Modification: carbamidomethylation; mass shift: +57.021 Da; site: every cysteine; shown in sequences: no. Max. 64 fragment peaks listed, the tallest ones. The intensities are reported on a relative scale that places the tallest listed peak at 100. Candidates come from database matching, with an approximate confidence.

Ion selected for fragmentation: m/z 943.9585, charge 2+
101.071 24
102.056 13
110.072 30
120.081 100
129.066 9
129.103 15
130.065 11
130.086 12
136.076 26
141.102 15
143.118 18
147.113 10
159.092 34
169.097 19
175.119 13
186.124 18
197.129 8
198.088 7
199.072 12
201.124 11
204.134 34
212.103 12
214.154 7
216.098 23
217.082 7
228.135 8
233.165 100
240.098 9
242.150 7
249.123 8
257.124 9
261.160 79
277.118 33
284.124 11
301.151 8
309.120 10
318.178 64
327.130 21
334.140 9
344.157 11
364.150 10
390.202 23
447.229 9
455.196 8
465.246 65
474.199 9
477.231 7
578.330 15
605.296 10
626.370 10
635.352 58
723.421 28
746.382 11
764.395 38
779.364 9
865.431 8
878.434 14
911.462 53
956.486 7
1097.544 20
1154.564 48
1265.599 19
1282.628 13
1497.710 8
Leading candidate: no confident match
Measured neutral mass: 1885.902 Da

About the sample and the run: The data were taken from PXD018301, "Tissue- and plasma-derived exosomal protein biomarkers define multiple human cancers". Organisms in this study: Homo sapiens and Mus musculus. Conditions of this sample: strain: 4T1 (breast cancer cell line); material: exosomes from cell culture supernatant; extract: sequential ultracentrifugation, tryptic digest. Peptides were generated by digestion with trypsin. Fragmented using HCD.